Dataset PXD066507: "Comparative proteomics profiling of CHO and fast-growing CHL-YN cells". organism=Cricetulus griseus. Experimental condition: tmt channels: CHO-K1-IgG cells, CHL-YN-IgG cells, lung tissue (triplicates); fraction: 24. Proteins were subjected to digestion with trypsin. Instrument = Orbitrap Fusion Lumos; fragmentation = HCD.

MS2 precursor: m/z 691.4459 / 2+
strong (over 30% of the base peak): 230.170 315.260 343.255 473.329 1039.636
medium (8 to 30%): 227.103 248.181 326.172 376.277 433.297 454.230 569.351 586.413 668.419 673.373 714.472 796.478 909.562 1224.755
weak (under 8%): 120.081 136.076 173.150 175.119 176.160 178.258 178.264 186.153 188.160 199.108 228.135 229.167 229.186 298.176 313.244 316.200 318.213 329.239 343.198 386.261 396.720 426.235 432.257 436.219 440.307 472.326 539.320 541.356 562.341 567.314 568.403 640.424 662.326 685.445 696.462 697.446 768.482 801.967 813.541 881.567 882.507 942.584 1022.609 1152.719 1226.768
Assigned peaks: 199.108: int(PE-28) | 227.103: int(PE) | 228.135: int(VQ) | 230.170: cleaved tag | 315.260: a1 | 326.172: int(PEV) | 343.255: b1 | 376.277: y1 | 440.307: b2 | 454.230: int(PEVQ) | 473.329: y2 | 541.356: a3 | 567.314: int(PEVQL) | 568.403: y3-18 | 569.351: b3 | 586.413: y3 | 640.424: a4 | 668.419: b4 | 696.462: y4-18 | 697.446: y4-17 | 714.472: y4 | 768.482: a5 | 796.478: b5 | 813.541: y5 | 881.567: a6 | 909.562: b6 | 942.584: y6 | 1022.609: y7-17 | 1039.636: y7
Call: [TMT6plex]-LPEVQLPK[TMT6plex]
Confidence: very high, 99%
Lower-ranked matches: none
Precursor error: +1.9 ppm; Share of listed intensity explained: 79%; Backbone bonds with an ion: 7 of 7; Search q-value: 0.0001; Neutral mass: 1380.877 Da; Order not shown by the fragments: none